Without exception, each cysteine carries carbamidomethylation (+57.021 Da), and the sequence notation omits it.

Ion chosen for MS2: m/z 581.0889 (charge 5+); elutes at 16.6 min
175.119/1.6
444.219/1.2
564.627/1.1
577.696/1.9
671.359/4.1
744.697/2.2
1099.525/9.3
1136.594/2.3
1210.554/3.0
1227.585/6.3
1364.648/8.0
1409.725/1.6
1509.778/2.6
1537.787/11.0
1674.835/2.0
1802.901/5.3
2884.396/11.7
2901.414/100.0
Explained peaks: y(1) = 175.119, y(4) = 444.219, y(6) = 671.359, y(11) = 1099.525, b(10) = 1136.594, y(12)-NH3 = 1210.554, y(12) = 1227.585, y(13) = 1364.648, b(13) = 1409.725, b(14) = 1537.787, b(15) = 1674.835, b(16) = 1802.901, parent = 2901.414
Peptide: VGRRPEQQGQVSSQHQGGQGEARPGDR
Certainty: 90%
Competing matches: nothing close
Modified residues: none; Calculated mass: 2900.4098 Da; Share of listed intensity explained: 89%; Measured neutral mass: 2900.408 Da; Stretches of unproven order: V1-Q10, V11-S13, G17-E21, A22-R23, P24-D26

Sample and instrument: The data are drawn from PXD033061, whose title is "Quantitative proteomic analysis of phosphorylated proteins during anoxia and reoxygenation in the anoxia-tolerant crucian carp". Biological source: Carassius carassius. Sample details: material: brain; extract: phosphopeptides (TiO2 enrichment). The digesting enzyme was trypsin. Instrument = Q Exactive.